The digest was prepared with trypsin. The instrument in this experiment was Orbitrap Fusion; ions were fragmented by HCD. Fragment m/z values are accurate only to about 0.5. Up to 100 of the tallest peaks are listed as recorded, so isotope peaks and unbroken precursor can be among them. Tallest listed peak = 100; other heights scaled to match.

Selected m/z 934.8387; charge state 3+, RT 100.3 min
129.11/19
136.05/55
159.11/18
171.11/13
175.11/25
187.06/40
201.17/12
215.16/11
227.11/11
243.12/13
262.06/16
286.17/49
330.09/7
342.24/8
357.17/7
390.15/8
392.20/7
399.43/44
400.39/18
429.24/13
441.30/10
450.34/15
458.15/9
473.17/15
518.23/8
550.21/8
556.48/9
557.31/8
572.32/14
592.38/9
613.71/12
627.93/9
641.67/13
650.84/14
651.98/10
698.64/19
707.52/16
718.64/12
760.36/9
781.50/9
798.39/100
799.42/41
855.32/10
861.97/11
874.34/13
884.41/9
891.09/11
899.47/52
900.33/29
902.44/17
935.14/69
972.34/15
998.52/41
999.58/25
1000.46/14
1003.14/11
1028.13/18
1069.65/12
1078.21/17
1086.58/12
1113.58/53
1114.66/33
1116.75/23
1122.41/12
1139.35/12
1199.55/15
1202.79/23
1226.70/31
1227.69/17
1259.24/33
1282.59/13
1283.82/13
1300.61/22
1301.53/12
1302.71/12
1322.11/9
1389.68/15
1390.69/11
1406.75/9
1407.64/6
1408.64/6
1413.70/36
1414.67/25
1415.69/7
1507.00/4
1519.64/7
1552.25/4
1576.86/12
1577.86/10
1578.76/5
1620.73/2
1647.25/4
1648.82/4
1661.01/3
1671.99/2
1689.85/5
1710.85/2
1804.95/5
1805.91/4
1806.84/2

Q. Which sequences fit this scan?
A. DAVLGDFRPDLTLYLDVTPEVGLKR, probability 0.99

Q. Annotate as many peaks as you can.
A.
136.05 → immonium Y
159.11 → a2
175.11 → y1
187.06 → b2
450.34 → y8^2+
473.17 → y4
572.32 → y5
650.84 → b12^2+
707.52 → b13^2+
781.50 → y7-NH3
798.39 → y7
799.42 → y7 M+1
874.34 → b8
899.47 → y8
900.33 → y8 M+1
998.52 → y9
999.58 → y9 M+1
1003.14 → b18^2+
1086.58 → b10
1113.58 → y10
1114.66 → y10 M+1
1116.75 → y19^2+
1199.55 → b11
1202.79 → y21^2+
1226.70 → y11
1227.69 → y11 M+1
1259.24 → y22^2+
1282.59 → b12-H2O
1300.61 → b12
1301.53 → b12 M+1
1389.68 → y12
1390.69 → y12 M+1
1413.70 → b13
1414.67 → b13 M+1
1576.86 → b14
1577.86 → b14 M+1
1689.85 → b15
1804.95 → b16
1805.91 → b16 M+1

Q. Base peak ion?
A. m/z: 798.39 | Ion: y7 | Description: the last 7 residues (PEVGLKR), charge 1+

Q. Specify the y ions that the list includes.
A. y1, y4, y5, y7, y8, y9, y10, y11, y12, y19, y21 and y22.

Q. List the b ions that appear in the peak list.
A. b2, b8, b10, b11, b12, b13, b14, b15, b16 and b18.